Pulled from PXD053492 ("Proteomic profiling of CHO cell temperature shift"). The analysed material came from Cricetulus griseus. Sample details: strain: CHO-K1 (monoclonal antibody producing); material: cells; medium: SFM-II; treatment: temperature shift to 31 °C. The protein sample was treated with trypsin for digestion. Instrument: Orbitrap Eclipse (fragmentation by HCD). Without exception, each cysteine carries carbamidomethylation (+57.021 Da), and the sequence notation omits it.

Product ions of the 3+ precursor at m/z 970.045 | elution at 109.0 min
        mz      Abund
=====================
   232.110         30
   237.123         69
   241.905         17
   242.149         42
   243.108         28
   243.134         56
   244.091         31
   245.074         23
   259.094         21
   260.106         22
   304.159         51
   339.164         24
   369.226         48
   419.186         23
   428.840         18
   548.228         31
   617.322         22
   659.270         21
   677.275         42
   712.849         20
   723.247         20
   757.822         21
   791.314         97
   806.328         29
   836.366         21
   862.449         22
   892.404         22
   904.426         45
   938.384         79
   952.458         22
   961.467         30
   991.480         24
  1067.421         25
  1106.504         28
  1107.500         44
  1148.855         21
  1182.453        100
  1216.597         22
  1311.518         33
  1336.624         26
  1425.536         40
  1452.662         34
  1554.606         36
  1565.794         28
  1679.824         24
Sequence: TYEDMTLEELEENEDEFNEEDER
Est. probability: 0.99
Modifications: none | Elemental formula: C119H174N28O55S | Monoisotopic mass: 2907.1400 Da | Matched intensity: 46% | Bonds covered: 9 of 22 | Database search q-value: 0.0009 | Organism: Cricetulus griseus | Observed mass: 2907.113 Da | Residues the ladder does not order: T1-E12, N13-E14, E22-R23
Fragment assignments: y9 at 1182.453; y6 at 791.314; y7 at 938.384; a2 at 237.123; LE internal at 243.134; y2 at 304.159; y5 at 677.275; y11 at 1425.536; EN internal at 244.091; y4 at 548.228; y8 at 1067.421; ED internal at 245.074; y3 at 419.186; y5-H2O at 659.270; EE internal at 259.094